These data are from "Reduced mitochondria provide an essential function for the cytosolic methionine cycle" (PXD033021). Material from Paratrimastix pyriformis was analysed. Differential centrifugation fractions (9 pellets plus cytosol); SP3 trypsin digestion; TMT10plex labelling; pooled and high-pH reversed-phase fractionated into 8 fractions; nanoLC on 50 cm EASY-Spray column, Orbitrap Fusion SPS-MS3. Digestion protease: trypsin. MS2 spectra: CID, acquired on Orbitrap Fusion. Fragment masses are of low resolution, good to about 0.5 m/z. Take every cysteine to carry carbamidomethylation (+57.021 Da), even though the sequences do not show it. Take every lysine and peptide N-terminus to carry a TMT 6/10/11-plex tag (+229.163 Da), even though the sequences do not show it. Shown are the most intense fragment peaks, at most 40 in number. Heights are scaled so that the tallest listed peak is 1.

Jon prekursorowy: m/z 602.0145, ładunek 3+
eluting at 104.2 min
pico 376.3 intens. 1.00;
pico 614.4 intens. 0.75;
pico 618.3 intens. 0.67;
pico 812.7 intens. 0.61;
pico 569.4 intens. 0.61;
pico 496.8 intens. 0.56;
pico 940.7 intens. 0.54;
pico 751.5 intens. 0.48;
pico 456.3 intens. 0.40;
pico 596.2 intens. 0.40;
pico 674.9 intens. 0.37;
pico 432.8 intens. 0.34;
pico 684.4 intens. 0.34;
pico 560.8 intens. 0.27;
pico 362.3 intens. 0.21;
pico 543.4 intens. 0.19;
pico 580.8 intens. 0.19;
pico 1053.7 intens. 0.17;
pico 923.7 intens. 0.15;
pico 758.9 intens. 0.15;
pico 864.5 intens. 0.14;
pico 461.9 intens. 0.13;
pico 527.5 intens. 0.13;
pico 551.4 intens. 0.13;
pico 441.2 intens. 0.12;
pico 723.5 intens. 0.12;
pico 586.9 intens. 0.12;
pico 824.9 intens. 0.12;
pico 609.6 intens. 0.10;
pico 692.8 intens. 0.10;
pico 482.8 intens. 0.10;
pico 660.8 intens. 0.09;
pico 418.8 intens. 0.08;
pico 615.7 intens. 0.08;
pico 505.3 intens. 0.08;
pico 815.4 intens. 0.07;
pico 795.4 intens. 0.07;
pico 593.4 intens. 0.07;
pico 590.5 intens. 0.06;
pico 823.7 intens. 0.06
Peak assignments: 376.3 b5²⁺, 432.8 b6²⁺, 456.3 y4, 461.9 y8-H2O²⁺, 482.8 y13³⁺, 496.8 b7²⁺, 527.5 y9²⁺, 543.4 b3, 551.4 y5-H2O, 560.8 b8²⁺, 569.4 y5, 586.9 y10-H2O²⁺, 614.4 b4, 618.3 b9²⁺, 674.9 b10²⁺, 684.4 y6, 751.5 b5, 758.9 b12²⁺, 795.4 y7-NH3, 815.4 b13²⁺, 864.5 b6, 1053.7 y9
Best hit: EALAHLQQDLPALR 0.99
Modified residues: only the fixed ones; Formula: C77[13C]4H135N22[15N]O23; Monoisotopic mass: 1803.0206 Da; Mass error: +0.6 ppm